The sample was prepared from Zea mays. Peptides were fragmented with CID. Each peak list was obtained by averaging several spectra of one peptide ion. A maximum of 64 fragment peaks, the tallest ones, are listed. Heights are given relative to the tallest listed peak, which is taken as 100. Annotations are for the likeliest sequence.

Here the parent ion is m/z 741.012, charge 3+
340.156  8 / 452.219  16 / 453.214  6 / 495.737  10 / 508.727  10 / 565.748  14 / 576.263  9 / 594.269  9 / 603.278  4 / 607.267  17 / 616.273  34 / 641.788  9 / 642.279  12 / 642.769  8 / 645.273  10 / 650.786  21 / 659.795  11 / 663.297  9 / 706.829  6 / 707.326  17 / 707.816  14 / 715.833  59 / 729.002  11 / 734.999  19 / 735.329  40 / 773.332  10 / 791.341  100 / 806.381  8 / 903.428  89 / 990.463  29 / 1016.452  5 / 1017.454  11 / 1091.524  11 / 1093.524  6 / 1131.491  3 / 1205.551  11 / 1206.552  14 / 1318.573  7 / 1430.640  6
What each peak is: 340.156 -> int. PQN, 452.219 -> y9++, 495.737 -> y10++, 508.727 -> b10++, 565.748 -> b11++, 576.263 -> b6, 594.269 -> y12-H2O++, 603.278 -> y12++, 607.267 -> b12-H2O++, 616.273 -> b12++, 645.273 -> b7-H2O, 650.786 -> b13-H2O++, 659.795 -> b13++, 663.297 -> b7, 706.829 -> y14-H2O++, 707.326 -> y14-NH3++, 707.816 -> y14-NH3++ 13C, 715.833 -> y14++, 734.999 -> parent-H2O+++, 735.329 -> parent-NH3+++, 773.332 -> b8-H2O, 791.341 -> b8, 806.381 -> y8, 903.428 -> y9, 990.463 -> y10, 1016.452 -> b10, 1091.524 -> y11, 1205.551 -> y12, 1206.552 -> y12 13C, 1318.573 -> b13, 1430.640 -> y14
Candidate: KSEGSSSQPQNTSPEDTGLSGK
Conf.: 90%
Share of listed intensity explained: 91%
Order taken from the database: K1-S6, P9-Q10, E15-K22